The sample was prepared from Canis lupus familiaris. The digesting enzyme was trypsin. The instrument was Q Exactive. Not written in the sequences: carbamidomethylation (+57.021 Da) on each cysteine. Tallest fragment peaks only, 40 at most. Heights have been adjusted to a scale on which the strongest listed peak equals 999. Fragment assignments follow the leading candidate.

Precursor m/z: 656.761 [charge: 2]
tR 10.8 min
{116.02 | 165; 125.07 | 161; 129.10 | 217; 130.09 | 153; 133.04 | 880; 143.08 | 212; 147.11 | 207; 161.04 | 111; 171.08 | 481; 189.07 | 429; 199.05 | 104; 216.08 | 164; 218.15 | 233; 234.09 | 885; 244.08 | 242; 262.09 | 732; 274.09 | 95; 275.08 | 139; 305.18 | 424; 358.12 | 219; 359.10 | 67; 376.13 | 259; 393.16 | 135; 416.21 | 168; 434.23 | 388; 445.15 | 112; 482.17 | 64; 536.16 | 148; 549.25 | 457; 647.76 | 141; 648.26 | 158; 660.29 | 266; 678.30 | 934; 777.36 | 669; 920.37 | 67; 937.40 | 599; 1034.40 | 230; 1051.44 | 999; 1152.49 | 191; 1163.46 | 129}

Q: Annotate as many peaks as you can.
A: 147.11 (y_1+) | 218.15 (y_2+) | 305.18 (y_3+) | 434.23 (y_4+) | 549.25 (y_5+) | 678.30 (y_6+) | 777.36 (y_7+) | 937.40 (y_8+) | 1051.44 (y_9+) | 1152.49 (y_10+) | 262.09 (b_2+) | 376.13 (b_3+) | 536.16 (b_4+) | 129.10 (y_1-H2O+) | 130.09 (y_1-NH3+) | 416.21 (y_4-H2O+) | 660.29 (y_6-H2O+) | 920.37 (y_8-NH3+) | 1034.40 (y_9-NH3+) | 244.08 (b_2-H2O+) | 358.12 (b_3-H2O+) | 359.10 (b_3-NH3+) | 133.04 (a_1+) | 234.09 (a_2+) | 647.76 (precursor-H2O++) | 275.08 (int(NC)) | 648.26 (precursor-H2O++ 13C)

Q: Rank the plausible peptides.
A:
- CTNCVEDESAK: 99%

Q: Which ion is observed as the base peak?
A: mz=1051.44; ion=y_9+; description=the last 9 residues (NCVEDESAK), charge 1+

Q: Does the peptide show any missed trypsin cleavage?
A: None.

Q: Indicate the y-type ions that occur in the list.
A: y1, y2, y3, y4, y5, y6, y7, y8, y9 and y10.